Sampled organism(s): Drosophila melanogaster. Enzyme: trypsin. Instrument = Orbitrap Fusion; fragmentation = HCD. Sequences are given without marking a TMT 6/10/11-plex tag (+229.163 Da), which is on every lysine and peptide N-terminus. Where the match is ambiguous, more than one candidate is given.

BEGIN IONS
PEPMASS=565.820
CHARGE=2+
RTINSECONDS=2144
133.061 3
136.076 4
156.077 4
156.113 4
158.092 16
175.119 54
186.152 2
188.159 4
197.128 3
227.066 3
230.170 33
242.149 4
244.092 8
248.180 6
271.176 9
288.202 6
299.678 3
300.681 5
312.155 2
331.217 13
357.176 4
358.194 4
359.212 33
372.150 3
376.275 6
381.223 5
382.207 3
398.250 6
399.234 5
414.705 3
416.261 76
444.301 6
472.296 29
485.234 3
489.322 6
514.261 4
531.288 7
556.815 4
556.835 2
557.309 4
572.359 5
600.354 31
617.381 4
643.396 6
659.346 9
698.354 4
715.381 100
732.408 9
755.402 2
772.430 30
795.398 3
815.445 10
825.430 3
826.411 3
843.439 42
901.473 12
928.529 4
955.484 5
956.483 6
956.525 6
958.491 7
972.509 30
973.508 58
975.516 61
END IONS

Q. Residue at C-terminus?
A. Arginine (R).

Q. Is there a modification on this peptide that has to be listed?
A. Nope.

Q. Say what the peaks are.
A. 175.119 y1 +R | 288.202 y2 +L | 416.261 y3 +Q | 531.288 y4 +D | 659.346 y6 +AG | 772.430 y7 +L | 359.212 b1 +E | 472.296 b2 +L | 600.354 b4 +AG | 715.381 b5 +D | 843.439 b6 +Q | 956.525 b7 +L | 158.092 y1-NH3 | 271.176 y2-NH3 | 398.250 y3-H2O | 399.234 y3-NH3 | 514.261 y4-NH3 | 755.402 y7-NH3 | 825.430 b6-H2O | 826.411 b6-NH3 | 331.217 a1 | 444.301 a2 | 572.359 a4 | 815.445 a6 | 928.529 a7 | 556.815 precursor-H2O++ | 557.309 precursor-NH3++ | 242.149 internal QL | 244.092 internal DQ | 357.176 internal DQL | 372.150 internal AGDQ | 230.170 whole tag

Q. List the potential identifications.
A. ELAGDQLR (near certain)

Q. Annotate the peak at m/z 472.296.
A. m/z 472.296 is b2: the first 2 residues (EL), charge 1+.

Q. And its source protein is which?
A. Protein misato (mst, O01939), residues 431 to 438.

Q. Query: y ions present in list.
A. y1, y2, y3, y4, y6 and y7.

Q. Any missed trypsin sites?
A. The peptide contains none.